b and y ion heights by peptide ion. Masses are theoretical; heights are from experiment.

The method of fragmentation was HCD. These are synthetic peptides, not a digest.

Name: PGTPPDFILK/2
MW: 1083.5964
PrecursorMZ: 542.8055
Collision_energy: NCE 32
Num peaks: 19
147.113 579 y1
155.081 997 b2
256.129 612 b3
260.197 195 y2
353.182 79 b4
366.718 48 y6++
373.281 41 y3
415.245 423 y7++
450.235 42 b5
494.279 146 y9++
520.349 117 y4
565.262 42 b6
635.376 27 y5
712.330 107 b7
732.429 431 y6
825.414 32 b8
829.482 999 y7
930.529 100 y8
987.551 323 y9

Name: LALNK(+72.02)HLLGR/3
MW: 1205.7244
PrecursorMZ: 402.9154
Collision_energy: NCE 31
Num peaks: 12
175.119 999 y1
185.128 771 b2
345.224 93 y3
398.245 196 y6++
455.267 102 y7++
458.309 155 y4
511.809 338 y8++
547.327 257 y9++
595.367 408 y5
749.430 77 b6
795.484 142 y6
909.526 149 y7

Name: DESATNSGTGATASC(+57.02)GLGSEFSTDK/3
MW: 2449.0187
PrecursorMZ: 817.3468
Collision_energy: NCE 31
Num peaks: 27
147.113 207 y1
245.077 584 b2
262.140 189 y2
299.148 43 y5++
332.109 225 b3
363.187 187 y3
403.146 101 b4
435.696 24 y8++
450.219 176 y4
504.194 19 b5
597.288 219 y5
600.764 69 y11++
618.237 15 b6
644.280 53 y12++
705.269 21 b7
726.330 219 y6
813.362 308 y7
870.384 999 y8
983.468 189 y9
991.396 46 b11
1040.490 613 y10
1200.520 144 y11
1287.552 212 y12
1358.589 117 y13
1459.637 80 y14
1688.743 12 y17
1745.765 30 y18

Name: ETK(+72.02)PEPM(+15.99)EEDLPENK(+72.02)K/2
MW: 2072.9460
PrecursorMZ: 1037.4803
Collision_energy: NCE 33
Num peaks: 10
147.113 104 y1
347.229 157 y2
431.214 143 b3
461.272 161 y3
687.367 999 y5
709.329 476 y11++
800.451 495 y6
1173.563 156 y9
1417.651 403 y11
1643.747 247 y13

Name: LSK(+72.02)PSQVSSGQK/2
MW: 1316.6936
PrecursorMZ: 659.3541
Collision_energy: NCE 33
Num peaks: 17
147.113 28 y1
201.123 27 b2
275.171 7 y2
332.193 27 y3
367.196 9 y7++
401.239 52 b3
419.225 55 y4
459.238 81 y9++
506.257 132 y5
559.296 113 y10++
602.812 4 y11++
605.325 69 y6
733.384 42 y7
820.416 104 y8
917.469 999 y9
1117.585 36 y10
1204.617 21 y11

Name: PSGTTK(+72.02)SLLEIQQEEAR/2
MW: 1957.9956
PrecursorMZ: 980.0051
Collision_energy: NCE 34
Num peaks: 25
175.119 414 y1
185.092 139 b2
242.114 127 b3
246.156 243 y2
343.161 172 b4
375.199 116 y3
444.209 92 b5
504.241 131 y4
632.300 118 y5
644.325 103 b6
731.357 73 b7
760.358 310 y6
844.441 32 b8
873.442 491 y7
957.525 52 b9
1002.485 736 y8
1086.568 66 b10
1115.569 710 y9
1228.653 519 y10
1315.685 999 y11
1515.801 328 y12
1616.849 187 y13
1717.897 46 y14
1774.918 77 y15
1861.950 46 y16